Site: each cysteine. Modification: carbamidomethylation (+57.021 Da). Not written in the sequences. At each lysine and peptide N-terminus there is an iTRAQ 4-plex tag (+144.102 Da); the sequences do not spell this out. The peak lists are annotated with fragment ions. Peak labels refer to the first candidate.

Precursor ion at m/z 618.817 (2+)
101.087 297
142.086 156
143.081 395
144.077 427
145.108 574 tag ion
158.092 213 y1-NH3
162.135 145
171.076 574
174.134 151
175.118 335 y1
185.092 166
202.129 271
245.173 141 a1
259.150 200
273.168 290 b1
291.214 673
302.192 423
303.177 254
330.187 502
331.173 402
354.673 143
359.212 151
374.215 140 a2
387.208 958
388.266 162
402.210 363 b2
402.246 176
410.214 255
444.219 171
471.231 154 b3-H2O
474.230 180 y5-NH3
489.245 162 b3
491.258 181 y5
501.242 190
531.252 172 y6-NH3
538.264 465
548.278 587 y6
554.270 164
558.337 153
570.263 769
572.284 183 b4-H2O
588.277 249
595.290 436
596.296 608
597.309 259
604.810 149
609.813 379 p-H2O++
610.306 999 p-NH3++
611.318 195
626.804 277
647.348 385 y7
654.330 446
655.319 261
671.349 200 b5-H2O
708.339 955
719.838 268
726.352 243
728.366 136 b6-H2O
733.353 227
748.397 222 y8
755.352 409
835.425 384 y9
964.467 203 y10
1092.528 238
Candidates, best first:
- QESTVGGGTTR (confidence 99%)
Formula: C46[13C]3H85N16[15N]O20; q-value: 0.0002; Protein match: Collagen alpha-1(XIV) chain (COL14A1, Q05707); Residues: 961-971; Residues the ladder does not order: G7-T10

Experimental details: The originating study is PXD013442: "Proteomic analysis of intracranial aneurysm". The sample originates from Homo sapiens. Conditions of this sample: material: brain vessel tissue; groups in itraq mix: control and three intracranial aneurysm subgroups (pooled). Proteolysis was carried out with trypsin. Mass spectrometer LTQ Orbitrap, fragmentation HCD.